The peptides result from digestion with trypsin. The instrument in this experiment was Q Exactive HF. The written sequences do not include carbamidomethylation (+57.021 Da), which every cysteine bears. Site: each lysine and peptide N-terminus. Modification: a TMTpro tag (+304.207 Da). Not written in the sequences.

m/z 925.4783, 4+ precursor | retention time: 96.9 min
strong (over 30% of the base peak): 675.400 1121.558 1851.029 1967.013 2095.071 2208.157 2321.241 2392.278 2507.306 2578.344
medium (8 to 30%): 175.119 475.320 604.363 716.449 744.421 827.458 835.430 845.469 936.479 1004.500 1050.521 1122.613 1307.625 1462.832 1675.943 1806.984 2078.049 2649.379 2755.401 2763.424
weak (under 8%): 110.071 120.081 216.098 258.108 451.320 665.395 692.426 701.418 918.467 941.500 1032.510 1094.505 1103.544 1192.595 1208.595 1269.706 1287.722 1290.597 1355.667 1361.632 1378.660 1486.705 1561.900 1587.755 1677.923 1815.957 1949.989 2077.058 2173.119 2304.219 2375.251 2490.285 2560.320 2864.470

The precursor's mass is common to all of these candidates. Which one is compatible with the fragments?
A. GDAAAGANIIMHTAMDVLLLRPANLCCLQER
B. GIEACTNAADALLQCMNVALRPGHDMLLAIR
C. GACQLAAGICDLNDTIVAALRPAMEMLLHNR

Option B: GIEACTNAADALLQCMNVALRPGHDMLLAIR. b and y ion matches: 1 for A, 28 for B and 2 for C.

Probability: 99%
Peak assignments: 175.119 is y1+, 716.449 is y6+, 1122.613 is y10+, 1462.832 is y13+, 1561.900 is y14+, 1675.943 is y15+, 1806.984 is y16+, 1967.013 is y17+, 2095.071 is y18+, 2208.157 is y19+, 2321.241 is y20+, 2392.278 is y21+, 2507.306 is y22+, 2578.344 is y23+, 2649.379 is y24+, 2763.424 is y25+, 2864.470 is y26+, 1032.510 is y28+++, 475.320 is b2+, 604.363 is b3+, 675.400 is b4+, 835.430 is b5+, 936.479 is b6+, 1050.521 is b7+, 1121.558 is b8+, 1192.595 is b9+, 1307.625 is b10+, 1378.660 is b11+, 1949.989 is y17-NH3+, 2077.058 is y18-H2O+, 2078.049 is y18-NH3+, 2304.219 is y20-NH3+, 2375.251 is y21-NH3+, 2490.285 is y22-NH3+, 2560.320 is y23-H2O+, 918.467 is b6-H2O+, 1103.544 is b8-H2O+, 1290.597 is b10-NH3+, 1361.632 is b11-NH3+, 216.098 is int(TN), 258.108 is int(AAD), 110.071 is imm H